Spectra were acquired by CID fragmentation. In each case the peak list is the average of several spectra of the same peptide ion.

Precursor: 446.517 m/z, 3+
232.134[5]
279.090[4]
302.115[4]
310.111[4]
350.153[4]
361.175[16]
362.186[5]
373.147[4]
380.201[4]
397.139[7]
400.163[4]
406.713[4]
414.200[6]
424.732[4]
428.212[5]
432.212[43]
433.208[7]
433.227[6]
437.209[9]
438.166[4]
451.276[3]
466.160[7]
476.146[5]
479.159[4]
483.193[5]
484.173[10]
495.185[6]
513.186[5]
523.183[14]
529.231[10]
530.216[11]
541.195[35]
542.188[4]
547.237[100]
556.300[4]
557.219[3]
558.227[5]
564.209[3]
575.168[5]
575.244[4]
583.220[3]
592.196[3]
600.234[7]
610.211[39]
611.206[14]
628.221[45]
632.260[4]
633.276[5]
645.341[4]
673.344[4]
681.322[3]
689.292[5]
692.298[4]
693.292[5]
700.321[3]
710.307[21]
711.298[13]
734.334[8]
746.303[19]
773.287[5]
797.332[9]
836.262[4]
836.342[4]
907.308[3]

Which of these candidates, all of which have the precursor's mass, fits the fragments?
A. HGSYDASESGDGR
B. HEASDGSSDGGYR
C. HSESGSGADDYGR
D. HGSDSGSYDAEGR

HGSDSGSYDAEGR, option D.

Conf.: high
Marked peaks: 232.134: y2 | 279.090: int(YD) | 361.175: y3 | 397.139: b4 | 414.200: y4-H2O | 432.212: y4 | 433.208: y4 13C | 466.160: b5-H2O | 484.173: b5 | 523.183: b6-H2O | 529.231: y5-H2O | 530.216: y5-NH3 | 541.195: b6 | 547.237: y5 | 600.234: a7 | 610.211: b7-H2O | 611.206: b7-H2O 13C | 628.221: b7 | 692.298: y6-H2O | 693.292: y6-NH3 | 710.307: y6 | 711.298: y6 13C | 773.287: b8-H2O | 797.332: y7 | 836.342: y8-H2O